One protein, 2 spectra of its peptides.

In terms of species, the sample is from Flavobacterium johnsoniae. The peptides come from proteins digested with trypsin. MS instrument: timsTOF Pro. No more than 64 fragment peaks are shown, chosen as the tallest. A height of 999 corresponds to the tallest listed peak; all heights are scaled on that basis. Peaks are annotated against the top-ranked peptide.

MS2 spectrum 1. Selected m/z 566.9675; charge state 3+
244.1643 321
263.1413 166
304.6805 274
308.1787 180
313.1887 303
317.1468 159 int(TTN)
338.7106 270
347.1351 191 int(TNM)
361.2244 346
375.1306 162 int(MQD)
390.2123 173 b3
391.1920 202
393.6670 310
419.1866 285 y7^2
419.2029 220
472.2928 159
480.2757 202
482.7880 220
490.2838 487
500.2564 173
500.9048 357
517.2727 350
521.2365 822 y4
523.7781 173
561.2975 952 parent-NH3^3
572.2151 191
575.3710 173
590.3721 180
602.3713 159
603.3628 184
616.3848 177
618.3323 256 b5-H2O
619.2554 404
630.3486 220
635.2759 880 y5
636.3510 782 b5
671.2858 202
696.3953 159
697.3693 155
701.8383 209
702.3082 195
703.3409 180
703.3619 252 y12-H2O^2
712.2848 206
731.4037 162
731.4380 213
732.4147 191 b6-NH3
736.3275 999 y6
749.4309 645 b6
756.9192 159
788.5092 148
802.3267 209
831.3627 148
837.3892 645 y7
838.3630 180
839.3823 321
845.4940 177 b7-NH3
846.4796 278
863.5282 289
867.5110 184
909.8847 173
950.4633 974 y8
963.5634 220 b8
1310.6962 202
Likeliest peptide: FKNVFLLTTNMQDK [confident]

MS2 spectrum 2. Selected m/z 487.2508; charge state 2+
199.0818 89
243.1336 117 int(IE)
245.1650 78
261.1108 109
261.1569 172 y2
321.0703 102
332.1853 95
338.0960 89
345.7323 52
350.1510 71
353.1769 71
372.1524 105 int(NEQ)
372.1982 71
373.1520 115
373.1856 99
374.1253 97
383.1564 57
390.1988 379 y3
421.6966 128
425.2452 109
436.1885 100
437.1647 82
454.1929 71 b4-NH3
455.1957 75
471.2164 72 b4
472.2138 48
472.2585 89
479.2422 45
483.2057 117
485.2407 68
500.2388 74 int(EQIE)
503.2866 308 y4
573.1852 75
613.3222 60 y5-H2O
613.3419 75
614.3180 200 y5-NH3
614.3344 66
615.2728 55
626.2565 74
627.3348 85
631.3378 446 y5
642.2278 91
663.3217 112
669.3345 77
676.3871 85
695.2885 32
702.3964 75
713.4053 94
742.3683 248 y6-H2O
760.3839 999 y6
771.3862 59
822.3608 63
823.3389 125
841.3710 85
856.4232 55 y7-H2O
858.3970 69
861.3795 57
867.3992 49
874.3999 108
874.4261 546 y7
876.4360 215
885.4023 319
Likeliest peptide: VNEQIENK [confident]

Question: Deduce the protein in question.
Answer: GCN5-related N-acetyltransferase (Fjoh_2015, A5FIB9).

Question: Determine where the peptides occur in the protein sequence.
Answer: VNEQIENK (108-115), FKNVFLLTTNMQDK (258-271).

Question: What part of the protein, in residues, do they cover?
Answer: Coverage: 22 of 306 residues, 7%.